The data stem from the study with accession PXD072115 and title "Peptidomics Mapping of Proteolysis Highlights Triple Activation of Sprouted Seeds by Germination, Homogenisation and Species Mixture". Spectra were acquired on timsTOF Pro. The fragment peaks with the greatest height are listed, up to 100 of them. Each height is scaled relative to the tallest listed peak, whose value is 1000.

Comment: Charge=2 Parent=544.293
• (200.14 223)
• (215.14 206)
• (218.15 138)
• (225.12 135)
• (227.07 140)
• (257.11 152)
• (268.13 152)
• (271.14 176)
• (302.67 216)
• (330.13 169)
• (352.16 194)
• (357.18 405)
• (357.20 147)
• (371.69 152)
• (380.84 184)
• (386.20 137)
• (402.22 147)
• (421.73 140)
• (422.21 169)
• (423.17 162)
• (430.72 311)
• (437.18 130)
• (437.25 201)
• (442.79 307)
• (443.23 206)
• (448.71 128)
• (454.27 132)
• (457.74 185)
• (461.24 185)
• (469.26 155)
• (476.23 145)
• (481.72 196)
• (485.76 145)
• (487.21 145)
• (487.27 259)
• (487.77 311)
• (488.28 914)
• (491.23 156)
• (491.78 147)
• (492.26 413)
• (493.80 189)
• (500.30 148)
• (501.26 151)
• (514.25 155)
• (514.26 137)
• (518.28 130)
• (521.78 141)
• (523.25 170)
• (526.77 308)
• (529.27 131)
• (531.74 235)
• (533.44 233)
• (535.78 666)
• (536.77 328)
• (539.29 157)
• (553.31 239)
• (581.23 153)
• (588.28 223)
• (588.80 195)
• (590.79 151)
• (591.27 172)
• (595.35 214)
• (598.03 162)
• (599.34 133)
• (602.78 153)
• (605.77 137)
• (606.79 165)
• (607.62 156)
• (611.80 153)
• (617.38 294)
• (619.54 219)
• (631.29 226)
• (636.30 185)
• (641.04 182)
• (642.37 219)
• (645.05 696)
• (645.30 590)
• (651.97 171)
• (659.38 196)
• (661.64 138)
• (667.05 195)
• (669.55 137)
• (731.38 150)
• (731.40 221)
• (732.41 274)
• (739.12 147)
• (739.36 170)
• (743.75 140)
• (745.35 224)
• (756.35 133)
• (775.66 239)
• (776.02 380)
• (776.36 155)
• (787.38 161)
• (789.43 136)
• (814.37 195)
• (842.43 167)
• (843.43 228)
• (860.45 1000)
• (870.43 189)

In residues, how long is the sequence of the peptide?
10 amino acid residues.

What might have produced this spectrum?
NIEDKAQAAK
How sure: probable

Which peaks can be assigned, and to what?
200.14 -> a2, 218.15 -> y2, 271.14 -> int. AQA, 357.18 -> b3, 357.20 -> y7-H2O(2+), 421.73 -> y8-H2O(2+), 422.21 -> y8-NH3(2+), 430.72 -> y8(2+), 487.27 -> y9(2+), 487.77 -> y9(2+) 13C, 488.28 -> y5, 535.78 -> p-NH3(2+), 731.40 -> y7, 842.43 -> y8-H2O, 843.43 -> y8-NH3, 860.45 -> y8, 870.43 -> b8